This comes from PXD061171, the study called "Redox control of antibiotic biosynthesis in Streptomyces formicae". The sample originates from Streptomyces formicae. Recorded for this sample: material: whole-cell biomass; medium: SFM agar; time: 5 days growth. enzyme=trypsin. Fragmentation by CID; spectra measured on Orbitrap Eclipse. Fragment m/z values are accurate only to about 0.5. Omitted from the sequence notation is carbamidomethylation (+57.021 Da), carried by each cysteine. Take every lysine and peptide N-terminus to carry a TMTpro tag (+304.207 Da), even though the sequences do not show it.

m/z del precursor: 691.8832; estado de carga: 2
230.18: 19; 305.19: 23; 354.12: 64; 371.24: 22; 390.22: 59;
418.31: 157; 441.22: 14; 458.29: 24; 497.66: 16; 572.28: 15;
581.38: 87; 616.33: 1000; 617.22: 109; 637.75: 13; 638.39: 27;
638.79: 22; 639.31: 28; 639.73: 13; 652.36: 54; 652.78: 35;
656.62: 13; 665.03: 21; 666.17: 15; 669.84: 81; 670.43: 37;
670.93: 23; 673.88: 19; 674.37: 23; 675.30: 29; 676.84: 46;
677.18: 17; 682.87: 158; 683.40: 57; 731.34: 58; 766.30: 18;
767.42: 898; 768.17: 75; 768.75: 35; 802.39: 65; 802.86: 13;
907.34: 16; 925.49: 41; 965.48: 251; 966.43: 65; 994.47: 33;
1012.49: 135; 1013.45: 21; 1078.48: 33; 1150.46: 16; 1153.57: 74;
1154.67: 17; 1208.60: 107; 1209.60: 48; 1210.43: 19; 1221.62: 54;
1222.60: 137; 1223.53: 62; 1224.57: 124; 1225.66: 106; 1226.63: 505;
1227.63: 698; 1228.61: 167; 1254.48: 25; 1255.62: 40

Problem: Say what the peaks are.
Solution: 371.24 y3 +PVR | 458.29 y4 +S | 616.33 y6 +GT | 731.34 y7 +D | 802.39 y8 +A | 965.48 y9 +Y | 418.31 b1 +L | 581.38 b2 +Y | 652.36 b3 +A | 767.42 b4 +D | 925.49 b6 +GT | 1012.49 b7 +S | 1208.60 b9 +PV | 354.12 y3-NH3 | 994.47 b7-H2O | 390.22 a1 | 682.87 parent-H2O(2+) | 617.22 y6 M+1 | 966.43 y9 M+1 | 1013.45 b7 M+1 | 1209.60 b9 M+1

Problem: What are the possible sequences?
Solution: LYADGTSPVR (near certain)

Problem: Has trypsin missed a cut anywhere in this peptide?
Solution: Missed cleavages: none.

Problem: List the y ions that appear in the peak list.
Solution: y3, y4, y6, y7, y8 and y9.

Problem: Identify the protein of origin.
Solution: Ig-like domain repeat protein (KY5_3740, A0A291QB17), residues 612 to 621.

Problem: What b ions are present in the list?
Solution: b1, b2, b3, b4, b6, b7 and b9.